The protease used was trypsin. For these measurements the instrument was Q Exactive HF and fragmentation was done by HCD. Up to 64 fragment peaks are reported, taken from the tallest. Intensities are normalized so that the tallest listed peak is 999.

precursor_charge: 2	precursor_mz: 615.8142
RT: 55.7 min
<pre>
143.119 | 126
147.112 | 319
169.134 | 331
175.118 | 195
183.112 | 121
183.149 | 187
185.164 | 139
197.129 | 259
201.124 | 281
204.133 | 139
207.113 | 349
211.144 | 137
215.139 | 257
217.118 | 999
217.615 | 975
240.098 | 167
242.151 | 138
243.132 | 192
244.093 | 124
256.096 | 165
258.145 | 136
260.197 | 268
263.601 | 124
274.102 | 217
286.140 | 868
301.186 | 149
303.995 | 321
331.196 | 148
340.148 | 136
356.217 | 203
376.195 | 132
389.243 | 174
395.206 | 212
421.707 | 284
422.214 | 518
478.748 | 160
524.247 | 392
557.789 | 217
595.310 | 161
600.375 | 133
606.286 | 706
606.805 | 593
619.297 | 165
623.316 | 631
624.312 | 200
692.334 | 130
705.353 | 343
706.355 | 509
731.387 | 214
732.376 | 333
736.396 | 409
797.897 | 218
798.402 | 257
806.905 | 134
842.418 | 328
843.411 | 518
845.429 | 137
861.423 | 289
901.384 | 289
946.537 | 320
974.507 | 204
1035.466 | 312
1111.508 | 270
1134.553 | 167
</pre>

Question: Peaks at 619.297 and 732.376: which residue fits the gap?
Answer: Spacing 113.079 -> leucine or isoleucine (L/I), residue mass 113.084.

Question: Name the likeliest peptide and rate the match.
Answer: QQLELDDELK
Match confidence: 0.99

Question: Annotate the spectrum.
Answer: y1 (147.11), b2-NH3 (240.10), y2 (260.20), int. LEL (356.22), y3 (389.24), y7-H2O++ (422.21), y8-H2O++ (478.75), b5-NH3 (595.31), p-H2O++ (606.81), y5 (619.30), y6 (732.38), y7-H2O (843.41), y7 (861.42), y8 (974.51)

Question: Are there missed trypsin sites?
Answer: Zero.

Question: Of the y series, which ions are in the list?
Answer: y1, y2, y3, y5, y6, y7 and y8.

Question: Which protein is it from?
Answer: Beclin-1 (BECN1, Q4A1L4), residues 237 to 246.

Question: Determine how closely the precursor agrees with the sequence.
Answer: That is an error of -0.1 ppm, since the calculated m/z is 615.8142.